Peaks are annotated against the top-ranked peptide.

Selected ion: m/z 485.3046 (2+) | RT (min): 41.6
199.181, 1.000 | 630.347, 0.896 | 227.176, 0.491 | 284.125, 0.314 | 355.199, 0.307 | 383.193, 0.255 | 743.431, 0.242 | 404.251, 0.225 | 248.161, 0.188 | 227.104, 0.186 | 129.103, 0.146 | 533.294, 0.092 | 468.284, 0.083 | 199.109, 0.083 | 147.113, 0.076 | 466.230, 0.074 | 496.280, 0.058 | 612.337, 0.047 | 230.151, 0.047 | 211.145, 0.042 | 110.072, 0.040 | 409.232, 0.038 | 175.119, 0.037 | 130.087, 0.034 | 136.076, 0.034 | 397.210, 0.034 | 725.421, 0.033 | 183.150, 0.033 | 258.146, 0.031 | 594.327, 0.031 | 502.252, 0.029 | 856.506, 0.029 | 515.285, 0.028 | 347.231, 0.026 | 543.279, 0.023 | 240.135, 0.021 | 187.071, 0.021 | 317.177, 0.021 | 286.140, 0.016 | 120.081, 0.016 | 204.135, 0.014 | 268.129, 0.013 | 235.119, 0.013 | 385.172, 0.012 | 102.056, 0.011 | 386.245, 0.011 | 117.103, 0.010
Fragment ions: 147.113 (y1) | 248.161 (y2) | 347.231 (y3) | 404.251 (y4) | 533.294 (y5) | 630.347 (y6) | 743.431 (y7) | 227.176 (b2) | 129.103 (y1-H2O) | 130.087 (y1-NH3) | 230.151 (y2-H2O) | 386.245 (y4-H2O) | 515.285 (y5-H2O) | 258.146 (y5-H2O^2) | 612.337 (y6-H2O) | 725.421 (y7-H2O) | 199.181 (a2) | 183.150 (int IP-CO) | 187.071 (int EG) | 199.109 (int PE-CO) | 211.145 (int IP) | 227.104 (int PE) | 268.129 (int EGV-H2O) | 284.125 (int PEG) | 286.140 (int EGV) | 383.193 (int PEGV) | 397.210 (int IPEG) | 102.056 (E immonium)
Potential peptides: {"IIIPEGVTK": "99%"}
PTMs: none
Elemental formula: C45H80N10O13
Monoisotopic mass: 968.5906 Da
Precursor mass error: +4.1 ppm
Bond coverage: 7 of 8
Precursor neutral mass: 968.595 Da
Residues the ladder does not order: none

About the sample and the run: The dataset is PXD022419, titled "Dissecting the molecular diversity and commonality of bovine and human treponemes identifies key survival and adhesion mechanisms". The sample: material: cell pellet. Proteins were proteolysed with trypsin. MS/MS acquired on Q Exactive.